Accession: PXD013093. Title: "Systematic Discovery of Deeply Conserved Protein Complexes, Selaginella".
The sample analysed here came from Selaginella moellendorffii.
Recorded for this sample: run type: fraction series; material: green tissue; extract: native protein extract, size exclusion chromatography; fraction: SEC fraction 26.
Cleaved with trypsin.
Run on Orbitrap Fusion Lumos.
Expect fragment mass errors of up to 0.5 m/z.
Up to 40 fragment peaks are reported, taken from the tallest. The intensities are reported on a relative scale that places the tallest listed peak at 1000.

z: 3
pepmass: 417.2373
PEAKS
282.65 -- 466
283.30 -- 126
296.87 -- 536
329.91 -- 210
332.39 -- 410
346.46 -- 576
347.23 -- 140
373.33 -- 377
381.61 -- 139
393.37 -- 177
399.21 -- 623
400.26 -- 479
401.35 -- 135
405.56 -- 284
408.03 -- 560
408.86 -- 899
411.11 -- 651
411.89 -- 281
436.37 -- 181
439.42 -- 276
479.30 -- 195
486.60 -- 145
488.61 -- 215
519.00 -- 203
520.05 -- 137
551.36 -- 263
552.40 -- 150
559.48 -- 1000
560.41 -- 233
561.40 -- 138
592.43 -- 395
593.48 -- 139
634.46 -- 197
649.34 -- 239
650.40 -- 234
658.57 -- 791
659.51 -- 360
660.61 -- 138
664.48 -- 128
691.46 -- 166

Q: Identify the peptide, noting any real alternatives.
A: HGHFIVWVVR (0.99)

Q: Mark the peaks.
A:
b5++: 296.87
y5++: 329.91
b3+: 332.39
b6++: 346.46
y3+: 373.33
b7++: 439.42
b4+: 479.30
y4+: 559.48
y4+ iso1: 560.41
b5+: 592.43
b5+ iso1: 593.48
y5+: 658.57
y5+ iso1: 659.51
b6+: 691.46

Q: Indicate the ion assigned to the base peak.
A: mz=559.48; ion=y4+; description=the last 4 residues (WVVR), charge 1+